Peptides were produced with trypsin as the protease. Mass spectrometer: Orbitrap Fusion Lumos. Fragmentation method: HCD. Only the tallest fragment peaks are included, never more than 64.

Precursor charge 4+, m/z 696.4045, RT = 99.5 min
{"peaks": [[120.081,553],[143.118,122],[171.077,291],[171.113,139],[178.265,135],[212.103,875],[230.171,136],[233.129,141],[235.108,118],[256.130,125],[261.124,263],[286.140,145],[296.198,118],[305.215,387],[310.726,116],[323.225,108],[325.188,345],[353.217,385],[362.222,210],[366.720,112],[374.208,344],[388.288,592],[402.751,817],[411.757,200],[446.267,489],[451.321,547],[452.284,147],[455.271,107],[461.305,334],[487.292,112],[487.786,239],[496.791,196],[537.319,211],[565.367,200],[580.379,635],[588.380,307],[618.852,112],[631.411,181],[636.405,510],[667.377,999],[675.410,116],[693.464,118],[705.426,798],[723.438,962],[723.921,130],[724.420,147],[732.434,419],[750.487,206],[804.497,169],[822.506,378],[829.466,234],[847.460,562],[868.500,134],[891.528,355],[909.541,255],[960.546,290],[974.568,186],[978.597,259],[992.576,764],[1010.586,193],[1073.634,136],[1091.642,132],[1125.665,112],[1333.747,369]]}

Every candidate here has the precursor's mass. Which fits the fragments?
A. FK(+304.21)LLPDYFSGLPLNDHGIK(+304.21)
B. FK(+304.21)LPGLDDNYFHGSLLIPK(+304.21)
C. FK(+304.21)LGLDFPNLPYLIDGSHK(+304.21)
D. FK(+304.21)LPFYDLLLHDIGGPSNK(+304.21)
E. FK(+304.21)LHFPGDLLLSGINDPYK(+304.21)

C fits best. Matching the b and y ions to the spectrum gives 3 for A, 3 for B, 19 for C, 5 for D and 3 for E.

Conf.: high, 99%
Ions assigned: 451.321 (y(1)), 588.380 (y(2)), 675.410 (y(3)), 732.434 (y(4)), 366.720 (y(4)++), 847.460 (y(5)), 960.546 (y(6)), 1073.634 (y(7)), 537.319 (y(7)++), 618.852 (y(8)++), 1333.747 (y(9)), 667.377 (y(9)++), 723.921 (y(10)++), 829.466 (y(12)++), 580.379 (b(2)), 693.464 (b(3)), 750.487 (b(4)), 978.597 (b(6)), 1125.665 (b(7)), 286.140 (internal GLD), 325.188 (internal PNL), 374.208 (internal LPY), 487.292 (internal LPYL), 120.081 (F immonium), 305.215 (tag ion), 724.420 (y(10)++ iso1)